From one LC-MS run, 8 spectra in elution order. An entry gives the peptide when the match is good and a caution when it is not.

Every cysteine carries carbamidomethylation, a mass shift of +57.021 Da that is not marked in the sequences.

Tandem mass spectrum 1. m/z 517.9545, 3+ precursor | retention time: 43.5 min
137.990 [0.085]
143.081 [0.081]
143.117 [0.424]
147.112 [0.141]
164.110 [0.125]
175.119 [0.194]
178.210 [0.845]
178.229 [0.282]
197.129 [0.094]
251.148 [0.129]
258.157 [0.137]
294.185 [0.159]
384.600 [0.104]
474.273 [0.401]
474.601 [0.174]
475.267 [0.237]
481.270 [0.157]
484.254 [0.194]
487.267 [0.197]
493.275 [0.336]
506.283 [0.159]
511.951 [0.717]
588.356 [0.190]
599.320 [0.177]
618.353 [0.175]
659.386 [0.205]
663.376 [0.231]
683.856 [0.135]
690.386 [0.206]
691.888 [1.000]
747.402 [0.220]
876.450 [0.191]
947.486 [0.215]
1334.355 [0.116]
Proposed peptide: QLLHLAEEK[GG]QTK (confidence 0.90); or QLLHLAEEKQTK[GG] (confidence 0.10)
The peaks do not settle the modification site.
Cleavages seen: 6 of 11
Source protein: Vigilin (HDLBP, Q00341)
Residues: 715-726
Precursor neutral mass: 1550.842 Da
Peak assignments (top candidate):
137.990 [0.085] [?]
143.081 [0.081] [?]
143.117 [0.424] [?]
147.112 [0.141] [y1]
164.110 [0.125] [?]
175.119 [0.194] [?]
178.210 [0.845] [?]
178.229 [0.282] [?]
197.129 [0.094] [?]
251.148 [0.129] [?]
258.157 [0.137] [?]
294.185 [0.159] [b5-H2O++]
384.600 [0.104] [?]
474.273 [0.401] [b4-H2O]
474.601 [0.174] [?]
475.267 [0.237] [b4-NH3]
481.270 [0.157] [?]
484.254 [0.194] [?]
487.267 [0.197] [?]
493.275 [0.336] [?]
506.283 [0.159] [?]
511.951 [0.717] [precursor-H2O+++]
588.356 [0.190] [b5-NH3]
599.320 [0.177] [y9++]
618.353 [0.175] [y4]
659.386 [0.205] [b6-NH3]
663.376 [0.231] [?]
683.856 [0.135] [?]
690.386 [0.206] [?]
691.888 [1.000] [?]
747.402 [0.220] [y5]
876.450 [0.191] [y6]
947.486 [0.215] [y7]
1334.355 [0.116] [?]

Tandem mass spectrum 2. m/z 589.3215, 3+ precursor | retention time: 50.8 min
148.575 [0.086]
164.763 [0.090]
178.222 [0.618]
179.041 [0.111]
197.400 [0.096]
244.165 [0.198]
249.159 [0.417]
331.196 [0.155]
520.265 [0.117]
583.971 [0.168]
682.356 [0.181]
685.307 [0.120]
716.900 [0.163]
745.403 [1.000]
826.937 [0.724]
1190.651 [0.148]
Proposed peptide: IYGK[GG]IKEENFVSPK (confidence 0.80); or IYGKIK[GG]EENFVSPK (confidence 0.10)
The peaks do not settle the modification site.
Source protein: Insulin-like growth factor 2 mRNA-binding protein 3 (IGF2BP3, O00425)
Residues: 470-483
Precursor neutral mass: 1764.943 Da
Peak assignments (top candidate):
148.575 [0.086] [?]
164.763 [0.090] [?]
178.222 [0.618] [?]
179.041 [0.111] [?]
197.400 [0.096] [?]
244.165 [0.198] [y2]
249.159 [0.417] [a2]
331.196 [0.155] [y3]
520.265 [0.117] [?]
583.971 [0.168] [?]
682.356 [0.181] [?]
685.307 [0.120] [?]
716.900 [0.163] [y11++]
745.403 [1.000] [y12++]
826.937 [0.724] [y13++]
1190.651 [0.148] [y10]

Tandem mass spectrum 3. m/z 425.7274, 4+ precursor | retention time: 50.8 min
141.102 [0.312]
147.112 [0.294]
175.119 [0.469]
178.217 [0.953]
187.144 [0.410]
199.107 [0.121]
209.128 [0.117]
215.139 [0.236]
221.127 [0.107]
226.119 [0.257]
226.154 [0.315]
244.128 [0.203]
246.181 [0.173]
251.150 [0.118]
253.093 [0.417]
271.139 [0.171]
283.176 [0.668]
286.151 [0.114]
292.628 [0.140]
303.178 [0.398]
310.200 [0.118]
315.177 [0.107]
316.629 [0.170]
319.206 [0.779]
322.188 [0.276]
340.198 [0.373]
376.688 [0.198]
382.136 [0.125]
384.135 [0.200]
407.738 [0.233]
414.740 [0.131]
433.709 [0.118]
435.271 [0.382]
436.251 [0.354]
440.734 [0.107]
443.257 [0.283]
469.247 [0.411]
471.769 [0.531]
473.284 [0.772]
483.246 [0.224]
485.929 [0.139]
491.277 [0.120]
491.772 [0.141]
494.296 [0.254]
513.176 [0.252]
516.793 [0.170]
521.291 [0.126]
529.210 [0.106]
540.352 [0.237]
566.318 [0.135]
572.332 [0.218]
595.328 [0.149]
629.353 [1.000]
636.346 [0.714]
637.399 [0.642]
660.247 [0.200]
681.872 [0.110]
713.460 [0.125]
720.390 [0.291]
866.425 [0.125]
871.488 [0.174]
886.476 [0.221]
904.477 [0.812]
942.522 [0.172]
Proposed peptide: DSK[GG]GLHNVVYGIQR (confidence 0.99)
Cleavages seen: 7 of 13
Source protein: CCR4-NOT transcription complex subunit 1 (CNOT1, A5YKK6)
Residues: 370-383
Precursor neutral mass: 1698.880 Da
Peak assignments:
141.102 [0.312] [?]
147.112 [0.294] [?]
175.119 [0.469] [y1]
178.217 [0.953] [?]
187.144 [0.410] [?]
199.107 [0.121] [?]
209.128 [0.117] [?]
215.139 [0.236] [?]
221.127 [0.107] [?]
226.119 [0.257] [?]
226.154 [0.315] [?]
244.128 [0.203] [?]
246.181 [0.173] [?]
251.150 [0.118] [?]
253.093 [0.417] [?]
271.139 [0.171] [?]
283.176 [0.668] [?]
286.151 [0.114] [y2-NH3]
292.628 [0.140] [?]
303.178 [0.398] [y2]
310.200 [0.118] [?]
315.177 [0.107] [?]
316.629 [0.170] [?]
319.206 [0.779] [?]
322.188 [0.276] [?]
340.198 [0.373] [?]
376.688 [0.198] [b6++]
382.136 [0.125] [?]
384.135 [0.200] [?]
407.738 [0.233] [?]
414.740 [0.131] [?]
433.709 [0.118] [b7++]
435.271 [0.382] [?]
436.251 [0.354] [?]
440.734 [0.107] [?]
443.257 [0.283] [?]
469.247 [0.411] [?]
471.769 [0.531] [?]
473.284 [0.772] [y4]
483.246 [0.224] [b8++]
485.929 [0.139] [?]
491.277 [0.120] [?]
491.772 [0.141] [?]
494.296 [0.254] [?]
513.176 [0.252] [?]
516.793 [0.170] [?]
521.291 [0.126] [?]
529.210 [0.106] [?]
540.352 [0.237] [?]
566.318 [0.135] [?]
572.332 [0.218] [?]
595.328 [0.149] [?]
629.353 [1.000] [?]
636.346 [0.714] [y5]
637.399 [0.642] [?]
660.247 [0.200] [?]
681.872 [0.110] [?]
713.460 [0.125] [?]
720.390 [0.291] [?]
866.425 [0.125] [?]
871.488 [0.174] [?]
886.476 [0.221] [?]
904.477 [0.812] [?]
942.522 [0.172] [?]

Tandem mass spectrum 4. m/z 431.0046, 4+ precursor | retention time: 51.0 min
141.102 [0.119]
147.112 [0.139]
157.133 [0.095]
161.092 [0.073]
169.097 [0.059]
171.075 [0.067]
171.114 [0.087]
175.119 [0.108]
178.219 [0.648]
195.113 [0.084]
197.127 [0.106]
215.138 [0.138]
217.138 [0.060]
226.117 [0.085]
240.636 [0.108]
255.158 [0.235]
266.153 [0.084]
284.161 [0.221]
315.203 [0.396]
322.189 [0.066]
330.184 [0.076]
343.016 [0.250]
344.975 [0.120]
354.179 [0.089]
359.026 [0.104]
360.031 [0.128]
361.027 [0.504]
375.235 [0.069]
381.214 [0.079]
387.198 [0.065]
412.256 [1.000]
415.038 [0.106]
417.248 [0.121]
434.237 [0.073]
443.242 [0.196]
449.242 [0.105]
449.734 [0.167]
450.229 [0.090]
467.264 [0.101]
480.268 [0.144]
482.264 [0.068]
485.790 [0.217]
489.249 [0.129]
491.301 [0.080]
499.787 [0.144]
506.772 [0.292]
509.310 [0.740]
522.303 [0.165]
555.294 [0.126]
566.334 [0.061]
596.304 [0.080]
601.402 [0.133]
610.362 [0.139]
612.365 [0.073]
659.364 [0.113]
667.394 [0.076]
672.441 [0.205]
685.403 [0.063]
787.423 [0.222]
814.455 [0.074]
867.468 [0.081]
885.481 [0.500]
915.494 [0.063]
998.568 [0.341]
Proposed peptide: GSK[GG]GKLEAIITPPPAK (confidence 0.75); or GSKGK[GG]LEAIITPPPAK (confidence 0.25)
The peaks do not settle the modification site.
Source protein: Core histone macro-H2A.1 (MACROH2A1, O75367)
Residues: 119-134
Precursor neutral mass: 1719.989 Da
Peak assignments (top candidate):
141.102 [0.119] [int PA-CO]
147.112 [0.139] [y1]
157.133 [0.095] [?]
161.092 [0.073] [?]
169.097 [0.059] [int PA]
171.075 [0.067] [?]
171.114 [0.087] [?]
175.119 [0.108] [?]
178.219 [0.648] [?]
195.113 [0.084] [int PP]
197.127 [0.106] [?]
215.138 [0.138] [int IT]
217.138 [0.060] [?]
226.117 [0.085] [?]
240.636 [0.108] [?]
255.158 [0.235] [y5++]
266.153 [0.084] [?]
284.161 [0.221] [?]
315.203 [0.396] [y3]
322.189 [0.066] [?]
330.184 [0.076] [?]
343.016 [0.250] [?]
344.975 [0.120] [?]
354.179 [0.089] [?]
359.026 [0.104] [?]
360.031 [0.128] [?]
361.027 [0.504] [?]
375.235 [0.069] [?]
381.214 [0.079] [?]
387.198 [0.065] [b3]
412.256 [1.000] [y4]
415.038 [0.106] [?]
417.248 [0.121] [?]
434.237 [0.073] [b8-H2O++]
443.242 [0.196] [b8++]
449.242 [0.105] [?]
449.734 [0.167] [?]
450.229 [0.090] [?]
467.264 [0.101] [?]
480.268 [0.144] [?]
482.264 [0.068] [?]
485.790 [0.217] [?]
489.249 [0.129] [?]
491.301 [0.080] [?]
499.787 [0.144] [b9++]
506.772 [0.292] [?]
509.310 [0.740] [y5]
522.303 [0.165] [?]
555.294 [0.126] [b5-NH3]
566.334 [0.061] [y11-H2O++]
596.304 [0.080] [?]
601.402 [0.133] [?]
610.362 [0.139] [y6]
612.365 [0.073] [?]
659.364 [0.113] [?]
667.394 [0.076] [b6-H2O]
672.441 [0.205] [?]
685.403 [0.063] [b6]
787.423 [0.222] [?]
814.455 [0.074] [b7]
867.468 [0.081] [b8-H2O]
885.481 [0.500] [b8]
915.494 [0.063] [?]
998.568 [0.341] [b9]

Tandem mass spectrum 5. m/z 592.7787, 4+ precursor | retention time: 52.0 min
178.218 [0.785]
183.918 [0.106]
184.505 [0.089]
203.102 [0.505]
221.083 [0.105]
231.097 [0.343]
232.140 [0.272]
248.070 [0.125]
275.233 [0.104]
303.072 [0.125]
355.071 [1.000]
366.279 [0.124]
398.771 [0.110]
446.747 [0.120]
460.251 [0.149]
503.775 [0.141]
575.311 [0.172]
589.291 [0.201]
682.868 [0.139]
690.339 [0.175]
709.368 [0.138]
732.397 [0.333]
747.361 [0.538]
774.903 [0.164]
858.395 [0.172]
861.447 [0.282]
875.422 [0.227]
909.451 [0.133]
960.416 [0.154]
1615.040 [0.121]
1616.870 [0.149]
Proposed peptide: TEADAEKTFEEK[GG]QGTEIDGR (confidence 0.70); or TEADAEK[GG]TFEEKQGTEIDGR (confidence 0.15)
The peaks do not settle the modification site.
Source protein: Nucleolin (NCL, P19338)
Residues: 438-457
Precursor neutral mass: 2367.086 Da
Peak assignments (top candidate):
178.218 [0.785] [?]
183.918 [0.106] [?]
184.505 [0.089] [?]
203.102 [0.505] [a2]
221.083 [0.105] [?]
231.097 [0.343] [b2]
232.140 [0.272] [y2]
248.070 [0.125] [?]
275.233 [0.104] [?]
303.072 [0.125] [?]
355.071 [1.000] [?]
366.279 [0.124] [?]
398.771 [0.110] [?]
446.747 [0.120] [?]
460.251 [0.149] [y4]
503.775 [0.141] [?]
575.311 [0.172] [?]
589.291 [0.201] [y5]
682.868 [0.139] [?]
690.339 [0.175] [y6]
709.368 [0.138] [?]
732.397 [0.333] [?]
747.361 [0.538] [y7]
774.903 [0.164] [?]
858.395 [0.172] [y8-NH3]
861.447 [0.282] [?]
875.422 [0.227] [y8]
909.451 [0.133] [?]
960.416 [0.154] [?]
1615.040 [0.121] [?]
1616.870 [0.149] [?]

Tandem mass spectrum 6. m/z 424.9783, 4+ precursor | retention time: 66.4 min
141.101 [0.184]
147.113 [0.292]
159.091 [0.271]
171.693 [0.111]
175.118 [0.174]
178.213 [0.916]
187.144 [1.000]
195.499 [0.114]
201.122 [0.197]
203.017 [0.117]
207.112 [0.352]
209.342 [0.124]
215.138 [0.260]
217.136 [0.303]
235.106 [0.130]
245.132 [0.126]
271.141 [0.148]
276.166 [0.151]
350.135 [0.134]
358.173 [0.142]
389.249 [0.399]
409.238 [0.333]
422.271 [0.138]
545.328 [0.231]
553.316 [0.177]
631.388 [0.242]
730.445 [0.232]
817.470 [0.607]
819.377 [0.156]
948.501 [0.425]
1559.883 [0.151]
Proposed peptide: DK[GG]FSFDLGKGEVIK (confidence 0.90)
Cleavages seen: 6 of 13
Source protein: Peptidyl-prolyl cis-trans isomerase FKBP4 (FKBP4, Q02790)
Residues: 75-88
Precursor neutral mass: 1695.884 Da
Peak assignments:
141.101 [0.184] [?]
147.113 [0.292] [y1]
159.091 [0.271] [?]
171.693 [0.111] [?]
175.118 [0.174] [?]
178.213 [0.916] [?]
187.144 [1.000] [?]
195.499 [0.114] [?]
201.122 [0.197] [?]
203.017 [0.117] [?]
207.112 [0.352] [?]
209.342 [0.124] [?]
215.138 [0.260] [?]
217.136 [0.303] [?]
235.106 [0.130] [?]
245.132 [0.126] [?]
271.141 [0.148] [?]
276.166 [0.151] [?]
350.135 [0.134] [?]
358.173 [0.142] [b2]
389.249 [0.399] [?]
409.238 [0.333] [?]
422.271 [0.138] [y8++]
545.328 [0.231] [y5]
553.316 [0.177] [y10++]
631.388 [0.242] [?]
730.445 [0.232] [y7]
817.470 [0.607] [?]
819.377 [0.156] [?]
948.501 [0.425] [?]
1559.883 [0.151] [?]

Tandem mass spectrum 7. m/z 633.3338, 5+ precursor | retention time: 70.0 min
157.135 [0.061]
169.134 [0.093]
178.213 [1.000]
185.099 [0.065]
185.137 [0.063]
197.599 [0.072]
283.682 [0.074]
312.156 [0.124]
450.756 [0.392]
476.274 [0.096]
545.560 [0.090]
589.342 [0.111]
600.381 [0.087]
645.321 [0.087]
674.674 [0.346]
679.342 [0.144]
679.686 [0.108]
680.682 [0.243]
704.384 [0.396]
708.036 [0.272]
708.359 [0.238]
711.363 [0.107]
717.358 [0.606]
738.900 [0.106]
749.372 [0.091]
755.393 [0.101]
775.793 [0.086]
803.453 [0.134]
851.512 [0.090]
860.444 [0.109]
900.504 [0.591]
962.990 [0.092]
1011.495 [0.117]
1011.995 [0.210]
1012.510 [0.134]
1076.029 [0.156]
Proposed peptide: LNNK[GG]SVILEGDREHSSGAQIPVDLSELK (confidence 0.90)
Cleavages seen: 7 of 27
Source protein: DNA polymerase alpha subunit B (POLA2, Q14181)
Residues: 265-292
Precursor neutral mass: 3161.633 Da
Peak assignments:
157.135 [0.061] [?]
169.134 [0.093] [?]
178.213 [1.000] [?]
185.099 [0.065] [?]
185.137 [0.063] [?]
197.599 [0.072] [?]
283.682 [0.074] [?]
312.156 [0.124] [int PVD]
450.756 [0.392] [y8++]
476.274 [0.096] [y4]
545.560 [0.090] [?]
589.342 [0.111] [?]
600.381 [0.087] [?]
645.321 [0.087] [?]
674.674 [0.346] [b18+++]
679.342 [0.144] [?]
679.686 [0.108] [?]
680.682 [0.243] [?]
704.384 [0.396] [y6]
708.036 [0.272] [?]
708.359 [0.238] [?]
711.363 [0.107] [?]
717.358 [0.606] [b19+++]
738.900 [0.106] [?]
749.372 [0.091] [?]
755.393 [0.101] [?]
775.793 [0.086] [?]
803.453 [0.134] [y7]
851.512 [0.090] [?]
860.444 [0.109] [b14++]
900.504 [0.591] [y8]
962.990 [0.092] [?]
1011.495 [0.117] [?]
1011.995 [0.210] [?]
1012.510 [0.134] [?]
1076.029 [0.156] [?]

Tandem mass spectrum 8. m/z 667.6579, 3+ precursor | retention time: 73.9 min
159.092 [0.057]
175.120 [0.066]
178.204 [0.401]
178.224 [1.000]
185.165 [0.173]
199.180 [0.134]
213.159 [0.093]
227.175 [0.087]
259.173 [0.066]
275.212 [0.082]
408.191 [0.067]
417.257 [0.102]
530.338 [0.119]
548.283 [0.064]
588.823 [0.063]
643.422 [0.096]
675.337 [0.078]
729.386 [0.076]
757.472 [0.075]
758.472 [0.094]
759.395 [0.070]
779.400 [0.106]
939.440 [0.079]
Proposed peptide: IPFYMSTDCENLLK[GG]R (confidence 0.90)
Cleavages seen: 6 of 14
Source protein: MAP/microtubule affinity-regulating kinase 3 (MARK3, P27448)
Residues: 272-286
Precursor neutral mass: 1999.952 Da
Peak assignments:
159.092 [0.057] [?]
175.120 [0.066] [y1]
178.204 [0.401] [?]
178.224 [1.000] [?]
185.165 [0.173] [?]
199.180 [0.134] [?]
213.159 [0.093] [?]
227.175 [0.087] [?]
259.173 [0.066] [?]
275.212 [0.082] [?]
408.191 [0.067] [?]
417.257 [0.102] [y2]
530.338 [0.119] [y3]
548.283 [0.064] [?]
588.823 [0.063] [?]
643.422 [0.096] [y4]
675.337 [0.078] [y10++]
729.386 [0.076] [?]
757.472 [0.075] [y5]
758.472 [0.094] [?]
759.395 [0.070] [?]
779.400 [0.106] [?]
939.440 [0.079] [?]

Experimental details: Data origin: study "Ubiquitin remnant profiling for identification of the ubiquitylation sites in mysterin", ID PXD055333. The sample was obtained from Homo sapiens. Conditions of this sample: strain: HEK293T; material: cells; genotype: mysterin RING finger mutant (H4014N) overexpression; extract: K-ε-GG ubiquitin remnant peptide enrichment. The protease here was trypsin. Precursors were fragmented using HCD; instrument: Orbitrap Fusion Lumos.